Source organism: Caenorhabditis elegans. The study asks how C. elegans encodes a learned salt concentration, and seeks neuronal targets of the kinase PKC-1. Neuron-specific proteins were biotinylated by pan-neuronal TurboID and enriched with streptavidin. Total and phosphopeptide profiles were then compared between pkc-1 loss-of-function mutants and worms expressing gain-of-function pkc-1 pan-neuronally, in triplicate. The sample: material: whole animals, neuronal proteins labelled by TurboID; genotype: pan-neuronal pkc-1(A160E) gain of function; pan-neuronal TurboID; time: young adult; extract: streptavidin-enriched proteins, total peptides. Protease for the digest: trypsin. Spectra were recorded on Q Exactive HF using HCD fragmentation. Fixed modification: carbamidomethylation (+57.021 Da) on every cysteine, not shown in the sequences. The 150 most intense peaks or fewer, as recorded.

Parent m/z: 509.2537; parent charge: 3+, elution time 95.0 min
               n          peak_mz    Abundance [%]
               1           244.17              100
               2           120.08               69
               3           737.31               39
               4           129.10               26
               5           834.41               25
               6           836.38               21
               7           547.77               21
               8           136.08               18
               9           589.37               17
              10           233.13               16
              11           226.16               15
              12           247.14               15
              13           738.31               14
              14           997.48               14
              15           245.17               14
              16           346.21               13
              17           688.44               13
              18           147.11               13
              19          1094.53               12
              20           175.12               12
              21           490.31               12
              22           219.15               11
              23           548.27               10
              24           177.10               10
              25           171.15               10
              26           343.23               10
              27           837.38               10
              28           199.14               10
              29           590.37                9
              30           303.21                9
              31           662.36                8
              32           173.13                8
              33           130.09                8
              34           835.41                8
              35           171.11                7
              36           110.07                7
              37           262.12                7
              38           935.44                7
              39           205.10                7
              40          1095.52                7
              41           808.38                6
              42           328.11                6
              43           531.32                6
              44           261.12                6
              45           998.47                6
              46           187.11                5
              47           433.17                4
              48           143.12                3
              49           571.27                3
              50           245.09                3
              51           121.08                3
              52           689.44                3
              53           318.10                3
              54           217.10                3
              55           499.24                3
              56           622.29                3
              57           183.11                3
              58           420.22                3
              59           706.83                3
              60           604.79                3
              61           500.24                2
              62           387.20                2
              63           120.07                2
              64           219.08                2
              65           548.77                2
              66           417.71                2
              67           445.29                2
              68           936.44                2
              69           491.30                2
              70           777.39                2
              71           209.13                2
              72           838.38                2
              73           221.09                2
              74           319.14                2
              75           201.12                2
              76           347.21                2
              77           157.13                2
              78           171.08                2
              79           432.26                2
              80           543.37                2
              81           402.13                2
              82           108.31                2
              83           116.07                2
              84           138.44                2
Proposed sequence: LGFNPYGDMVEKR (prob. 99%)
Modifications: none | Explained intensity: 33% | Bond coverage: 12 of 12 | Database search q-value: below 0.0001 | Measured neutral mass: 1524.739 Da | Order not shown by the fragments: none
Peaks accounted for:
- immonium F, 120.08
- immonium F iso1, 121.08
- immonium Y, 136.08
- a2, 143.12
- b2, 171.11
- y1, 175.12
- y2, 303.21
- internal GFN, 319.14
- y7²⁺, 417.71
- y3, 432.26
- internal PYGD, 433.17
- y8²⁺, 499.24
- y4, 531.32
- y9²⁺, 547.77
- y9²⁺ iso1, 548.27
- y9²⁺ iso2, 548.77
- y10²⁺, 604.79
- y5, 662.36
- y12²⁺, 706.83
- y6, 777.39
- y7, 834.41
- y7 iso1, 835.41
- y8, 997.48
- y8 iso1, 998.47
- y9, 1094.53
- y9 iso1, 1095.52
Probably mixed in: KAGYSDDVVVFVPK [z=3] - y1 147.11, y2 244.17, y3 343.23, b4 420.22, y5 589.37, b6 622.29, y6 688.44, b7 737.31, b9 935.44